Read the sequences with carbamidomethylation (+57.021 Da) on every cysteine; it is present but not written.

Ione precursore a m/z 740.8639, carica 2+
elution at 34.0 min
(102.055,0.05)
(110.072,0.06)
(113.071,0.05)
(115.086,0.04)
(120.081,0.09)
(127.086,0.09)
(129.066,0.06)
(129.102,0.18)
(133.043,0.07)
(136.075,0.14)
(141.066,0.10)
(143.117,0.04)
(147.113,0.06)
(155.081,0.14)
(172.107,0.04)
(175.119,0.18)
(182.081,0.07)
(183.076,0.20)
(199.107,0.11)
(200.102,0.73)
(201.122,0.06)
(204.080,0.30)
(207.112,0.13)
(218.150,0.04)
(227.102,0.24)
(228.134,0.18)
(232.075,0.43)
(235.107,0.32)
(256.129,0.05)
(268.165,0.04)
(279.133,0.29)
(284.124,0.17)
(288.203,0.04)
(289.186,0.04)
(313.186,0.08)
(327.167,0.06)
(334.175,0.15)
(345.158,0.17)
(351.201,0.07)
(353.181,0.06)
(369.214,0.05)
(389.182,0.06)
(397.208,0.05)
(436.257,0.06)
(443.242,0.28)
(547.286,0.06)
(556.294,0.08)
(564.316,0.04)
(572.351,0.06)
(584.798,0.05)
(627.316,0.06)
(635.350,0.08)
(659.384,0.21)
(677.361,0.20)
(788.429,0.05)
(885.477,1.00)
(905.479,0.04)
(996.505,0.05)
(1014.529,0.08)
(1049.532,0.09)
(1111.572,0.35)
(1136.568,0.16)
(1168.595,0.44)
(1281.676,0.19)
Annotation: 147.113 (y1 +K) | 218.150 (y2 +A) | 289.186 (y3 +A) | 436.257 (y4 +F) | 564.316 (y5 +Q) | 635.350 (y6 +A) | 905.479 (y9 +GNV) | 1049.532 (y11 +GS) | 1136.568 (y12 +S) | 232.075 (b2 +CA) | 345.158 (b3 +I) | 129.102 (y1-H2O) | 201.122 (y2-NH3) | 547.286 (y5-NH3) | 133.043 (a1) | 204.080 (a2) | 120.081 (immonium F)
Assignment: CAISGSGNVAQFAAK - high
Monoisotopic mass: 1479.7140 Da
Source protein: Glutamate dehydrogenase (PHATRDRAFT_13951, B7G3X3)
Protein positions: 236-250
Species: Phaeodactylum tricornutum
Probably mixed in: AQLGPEPESGGAVIR [z=2] - 175.119 (y1) | 200.102 (b2) | 288.203 (y2) | 313.186 (b3) | 572.351 (y6) | 659.384 (y7) | 788.429 (y8) | 885.477 (y9) | 1111.572 (y11) | 1168.595 (y12) | 1281.676 (y13)

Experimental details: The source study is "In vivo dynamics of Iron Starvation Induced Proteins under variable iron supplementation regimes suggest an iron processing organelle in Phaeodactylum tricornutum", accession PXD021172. In terms of species, the sample is from Phaeodactylum tricornutum. Sample details: material: cells. Digestion enzyme: trypsin. Measurements were performed with Q Exactive Plus as the instrument.